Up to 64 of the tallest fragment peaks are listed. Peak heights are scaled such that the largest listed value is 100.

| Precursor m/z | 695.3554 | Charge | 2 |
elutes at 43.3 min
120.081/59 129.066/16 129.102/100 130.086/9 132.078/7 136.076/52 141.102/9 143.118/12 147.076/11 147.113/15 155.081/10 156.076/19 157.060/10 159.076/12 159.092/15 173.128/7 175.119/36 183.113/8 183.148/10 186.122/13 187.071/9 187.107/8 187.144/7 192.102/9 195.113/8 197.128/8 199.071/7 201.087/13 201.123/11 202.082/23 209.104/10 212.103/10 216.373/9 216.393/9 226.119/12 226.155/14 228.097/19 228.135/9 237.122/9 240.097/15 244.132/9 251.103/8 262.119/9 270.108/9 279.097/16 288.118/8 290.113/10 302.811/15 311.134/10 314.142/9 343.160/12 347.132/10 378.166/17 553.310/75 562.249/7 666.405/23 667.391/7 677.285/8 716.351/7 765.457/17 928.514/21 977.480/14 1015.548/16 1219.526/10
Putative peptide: SSAESYVLPPSPR, almost certain
Monoisotopic mass: 1388.6936 Da
Mass error: +1.9 ppm
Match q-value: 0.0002
Measured neutral mass: 1388.696 Da
Peak annotations: y1 175.119 | y5 553.310 | y6 666.405 | y7 765.457 | y8 928.514 | y9 1015.548 | b2-H2O 157.060 | b3-H2O 228.097 | a2 147.076 | internal SAE-H2O 270.108 | internal SAE 288.118 | Imm-Y 136.076

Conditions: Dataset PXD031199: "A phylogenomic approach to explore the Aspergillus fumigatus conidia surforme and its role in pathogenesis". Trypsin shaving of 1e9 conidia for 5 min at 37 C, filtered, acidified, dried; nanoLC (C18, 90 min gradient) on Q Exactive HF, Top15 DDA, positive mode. Experimental condition: material: conidial surface peptides (trypsin shaving); medium: potato dextrose agar. The digest was prepared with trypsin. Run on Q Exactive HF.